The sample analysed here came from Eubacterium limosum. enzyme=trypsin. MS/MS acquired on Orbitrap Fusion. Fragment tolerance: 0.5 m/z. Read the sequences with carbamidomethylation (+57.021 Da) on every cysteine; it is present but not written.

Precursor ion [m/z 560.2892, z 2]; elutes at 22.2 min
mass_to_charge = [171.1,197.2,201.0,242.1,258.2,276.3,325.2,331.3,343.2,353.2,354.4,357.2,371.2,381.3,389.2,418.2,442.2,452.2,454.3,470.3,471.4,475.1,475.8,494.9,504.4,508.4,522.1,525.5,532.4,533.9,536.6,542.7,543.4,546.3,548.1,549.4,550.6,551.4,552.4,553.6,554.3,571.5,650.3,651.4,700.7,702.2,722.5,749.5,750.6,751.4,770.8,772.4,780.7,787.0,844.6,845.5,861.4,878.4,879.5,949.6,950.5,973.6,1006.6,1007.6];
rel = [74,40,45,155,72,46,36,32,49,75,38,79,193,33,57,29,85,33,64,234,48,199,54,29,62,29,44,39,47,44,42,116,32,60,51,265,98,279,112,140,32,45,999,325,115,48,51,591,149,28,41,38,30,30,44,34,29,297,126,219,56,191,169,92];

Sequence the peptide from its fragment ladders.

Precursor m/z 560.2892, charge 2+, neutral mass 1118.564 Da.

Stepping through the y ions from the C-terminus, beginning from water plus a proton (19.018):
y2 276.3: +257.3 = a gap that could be A + W, or C(+57.02) + P, or E + K/Q, or R + T
y3 389.2: +112.9 = L/I
y4 549.4: +160.2 = C(+57.02)
y5 650.3: +100.9 = T
y6 749.5: +99.2 = V
y7 878.4: +128.9 = E
y8 949.6: +71.2 = A
y9 1006.6: +57.0 = G
What remains between the final y ion and the whole peptide (MH+)? 113.0 = L/I

From a start of one proton (1.007), the b ions read from the N-terminal end:
b2 171.1: +170.1 = a gap that could be A + V, or G + L/I
b3 242.1: +71.0 = A
b4 371.2: +129.1 = E
b5 470.3: +99.1 = V
b6 571.5: +101.2 = T
b8 844.6: +273.1 = a gap that could be C(+57.02) + L/I, or S + W
b9 973.6: +129.0 = E
How far from the last b ion to MH+ minus water? 128.0 = K/Q

The assignment is LGAEVTCIEK, and calculation gives its mass as 1118.564 Da. Telling L from I or K from Q takes more than these masses.

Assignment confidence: 0.99
Assignments: b2 = 171.1 | b3 = 242.1 | y2-H2O = 258.2 | y2 = 276.3 | a4 = 343.2 | b4-H2O = 353.2 | b4 = 371.2 | y3 = 389.2 | a5 = 442.2 | b5-H2O = 452.2 | b5 = 470.3 | b5 iso1 = 471.4 | y8^2 = 475.1 | a6 = 543.4 | y4 = 549.4 | precursor-H2O^2 = 551.4 | b6 = 571.5 | y5 = 650.3 | y5 iso1 = 651.4 | y6 = 749.5 | y6 iso1 = 750.6 | b8 = 844.6 | y7-NH3 = 861.4 | y7 = 878.4 | y7 iso1 = 879.5 | y8 = 949.6 | y8 iso1 = 950.5 | b9 = 973.6 | y9 = 1006.6 | y9 iso1 = 1007.6